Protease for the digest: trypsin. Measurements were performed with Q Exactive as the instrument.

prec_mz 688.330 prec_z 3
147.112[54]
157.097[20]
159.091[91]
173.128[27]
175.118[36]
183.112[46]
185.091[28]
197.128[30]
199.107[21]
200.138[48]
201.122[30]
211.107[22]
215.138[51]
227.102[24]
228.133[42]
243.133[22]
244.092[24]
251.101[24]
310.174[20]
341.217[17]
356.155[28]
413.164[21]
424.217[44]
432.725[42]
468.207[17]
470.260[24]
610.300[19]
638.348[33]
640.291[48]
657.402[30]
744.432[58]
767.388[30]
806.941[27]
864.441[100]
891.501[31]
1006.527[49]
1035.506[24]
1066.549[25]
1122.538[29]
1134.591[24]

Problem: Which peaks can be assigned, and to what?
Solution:
mz,ion
147.11,y1
157.10,internal PS-CO
159.09,imm. W
173.13,internal SI-CO
183.11,internal SI-H2O
185.09,internal PS
197.13,internal TI-H2O
199.11,internal PE-CO
200.14,a2
201.12,internal SI
211.11,b2-NH3
215.14,internal TI
227.10,internal PE
228.13,b2
310.17,y2
356.16,internal PSGN
413.16,b4-NH3
424.22,y3
432.73,y7^2
610.30,y11^2
638.35,y5
640.29,b6-H2O
767.39,y6
864.44,y7
1035.51,y9
1122.54,y10

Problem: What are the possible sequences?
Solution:
#1 QVDSIDWPSGNPETINYK (prob. 99%)
Further peaks fit a co-eluting peptide: EIQDFSGLQALR/2 at m/z 688.86, with y1 175.12, b2 243.13, y6 657.40, y7 744.43, y8 891.50, y9 1006.53, y10 1134.59